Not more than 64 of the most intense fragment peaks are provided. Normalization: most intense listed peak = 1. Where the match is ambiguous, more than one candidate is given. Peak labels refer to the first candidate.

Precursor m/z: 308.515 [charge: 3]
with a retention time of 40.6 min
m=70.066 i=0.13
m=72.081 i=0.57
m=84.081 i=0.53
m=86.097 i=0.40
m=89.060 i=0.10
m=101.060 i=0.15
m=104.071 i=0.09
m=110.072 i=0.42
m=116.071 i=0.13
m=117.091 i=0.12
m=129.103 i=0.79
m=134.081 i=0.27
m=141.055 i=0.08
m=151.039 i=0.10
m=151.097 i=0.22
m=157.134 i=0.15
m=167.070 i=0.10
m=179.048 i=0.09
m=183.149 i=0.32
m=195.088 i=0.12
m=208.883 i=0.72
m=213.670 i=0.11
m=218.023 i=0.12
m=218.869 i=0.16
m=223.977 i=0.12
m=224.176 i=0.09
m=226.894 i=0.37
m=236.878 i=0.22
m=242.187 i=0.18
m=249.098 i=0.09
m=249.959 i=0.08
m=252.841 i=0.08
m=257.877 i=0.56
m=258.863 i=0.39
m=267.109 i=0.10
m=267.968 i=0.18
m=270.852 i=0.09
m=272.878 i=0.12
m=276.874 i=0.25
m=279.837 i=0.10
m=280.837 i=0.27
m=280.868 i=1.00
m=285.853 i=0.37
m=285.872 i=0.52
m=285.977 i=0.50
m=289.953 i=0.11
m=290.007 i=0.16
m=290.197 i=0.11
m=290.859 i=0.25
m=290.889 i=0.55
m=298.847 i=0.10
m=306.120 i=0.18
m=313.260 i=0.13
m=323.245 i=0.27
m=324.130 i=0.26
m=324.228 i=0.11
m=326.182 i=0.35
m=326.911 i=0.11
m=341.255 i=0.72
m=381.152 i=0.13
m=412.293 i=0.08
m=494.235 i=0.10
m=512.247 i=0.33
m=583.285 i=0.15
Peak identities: y3+ at 326.182 | y5+ at 512.247 | y6+ at 583.285 | b2+ at 242.187 | b3+ at 341.255 | b4+ at 412.293 | y5-H2O+ at 494.235 | b2-H2O+ at 224.176 | b3-H2O+ at 323.245 | b3-NH3+ at 324.228 | a3+ at 313.260 | int. GEH-H2O at 306.120 | int. GEH at 324.130 | int. GEHG at 381.152 | immonium V at 72.081 | immonium K-NH3 at 84.081 | immonium L/I at 86.097 | immonium H at 110.072
Sequence: KLVAGEHGL
Posterior probability: 0.99
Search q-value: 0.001
Species: Homo sapiens
Precursor neutral mass: 922.523 Da
Residues whose order the peaks leave open: K1-L2, G5-E6, H7-L9

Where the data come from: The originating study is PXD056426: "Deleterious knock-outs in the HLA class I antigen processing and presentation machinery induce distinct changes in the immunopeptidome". Sample source (organism): Homo sapiens. The sample: strain: HAP1; material: cultured cells; extract: HLA class I immunopeptides (W6/32 immunoprecipitation). Proteolytic digestion was not part of the sample preparation. Instrument: Q Exactive HF; fragmentation: HCD.